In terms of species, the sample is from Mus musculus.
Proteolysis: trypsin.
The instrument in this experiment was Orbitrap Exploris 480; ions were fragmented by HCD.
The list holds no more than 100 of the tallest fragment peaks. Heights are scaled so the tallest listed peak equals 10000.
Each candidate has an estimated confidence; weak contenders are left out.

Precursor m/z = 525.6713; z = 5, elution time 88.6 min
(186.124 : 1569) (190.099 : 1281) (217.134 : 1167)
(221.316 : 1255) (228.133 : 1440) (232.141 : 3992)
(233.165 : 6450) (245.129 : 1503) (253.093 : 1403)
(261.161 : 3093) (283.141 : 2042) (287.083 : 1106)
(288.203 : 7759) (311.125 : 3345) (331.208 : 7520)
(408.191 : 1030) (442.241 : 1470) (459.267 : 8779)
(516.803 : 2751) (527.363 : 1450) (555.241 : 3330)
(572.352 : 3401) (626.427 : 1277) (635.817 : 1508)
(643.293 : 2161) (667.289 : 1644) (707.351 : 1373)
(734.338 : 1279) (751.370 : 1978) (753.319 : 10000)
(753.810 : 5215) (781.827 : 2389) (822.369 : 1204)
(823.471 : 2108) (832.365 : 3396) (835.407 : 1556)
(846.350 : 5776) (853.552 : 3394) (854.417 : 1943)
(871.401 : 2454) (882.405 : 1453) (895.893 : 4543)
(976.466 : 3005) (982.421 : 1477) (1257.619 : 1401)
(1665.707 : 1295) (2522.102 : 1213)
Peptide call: FLINGKPFYFQGVNKHEDSDIR
ID confidence: very likely, 90%
Other possibilities: none close
Monoisotopic mass: 2623.3183 Da
Precursor mass error: +0.7 ppm
Backbone bonds with an ion: 6 of 21
Protein match: Beta-glucuronidase (Gusb, P12265)
Location: 332-353
Neutral mass: 2623.320 Da
Residues whose order the peaks leave open: F1-L2, I3-K6, P7-F8, Y9-K15, E17-D20, I21-R22
Ion assignments:
233.165 → a2
261.161 → b2
288.203 → y2
408.191 → internal PFY
459.267 → b8++
734.338 → y6
854.417 → y14++
871.401 → y7
976.466 → y16++